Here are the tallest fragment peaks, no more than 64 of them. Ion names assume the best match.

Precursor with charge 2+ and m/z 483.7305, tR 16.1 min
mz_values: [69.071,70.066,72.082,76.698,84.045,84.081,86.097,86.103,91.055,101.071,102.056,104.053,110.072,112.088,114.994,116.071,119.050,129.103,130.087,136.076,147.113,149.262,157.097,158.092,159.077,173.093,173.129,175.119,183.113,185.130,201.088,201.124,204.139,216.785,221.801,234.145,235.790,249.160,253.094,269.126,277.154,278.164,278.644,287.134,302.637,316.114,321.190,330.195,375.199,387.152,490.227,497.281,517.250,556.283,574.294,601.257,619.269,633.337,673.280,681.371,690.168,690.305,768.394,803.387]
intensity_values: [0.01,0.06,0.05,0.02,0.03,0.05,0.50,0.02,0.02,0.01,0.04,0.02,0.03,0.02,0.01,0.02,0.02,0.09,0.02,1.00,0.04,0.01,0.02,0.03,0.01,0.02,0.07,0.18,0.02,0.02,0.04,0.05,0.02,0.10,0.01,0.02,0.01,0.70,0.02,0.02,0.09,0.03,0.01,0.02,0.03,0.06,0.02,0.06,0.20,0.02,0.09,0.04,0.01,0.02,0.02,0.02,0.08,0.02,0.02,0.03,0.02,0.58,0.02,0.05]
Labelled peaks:
175.12	y(1) +R
375.20	y(3) +AE
490.23	y(4) +D
619.27	y(5) +E
690.31	y(6) +A
803.39	y(7) +I
277.15	b(2) +YI
158.09	y(1)-NH3
287.13	y(2)-NH3
601.26	y(5)-H2O
673.28	y(6)-NH3
249.16	a(2)
173.09	internal-AE-CO
185.13	internal-IA
201.09	internal-AE
316.11	internal-AED
387.15	internal-AEDA
84.05	immonium E-H2O
86.10	immonium L/I
102.06	immonium E
112.09	immonium R-NH3
136.08	immonium Y
ID: YIAEDAER (prob. 0.99)
Mods: none | Calculated mass: 965.4454 Da | Precursor error: +1.1 ppm | Bond coverage: 6 of 7 | Protein: Tropomyosin (Q95PU1) | Order not fixed by the main ion series: A6-E7

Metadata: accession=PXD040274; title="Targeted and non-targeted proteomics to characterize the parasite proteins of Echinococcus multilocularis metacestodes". Sample organism: Echinococcus multilocularis. Recorded for this sample: material: metacestode vesicle tissue; method: nanoLC C18, Q Exactive, data-dependent label-free. Digestion: trypsin. Fragmentation: HCD.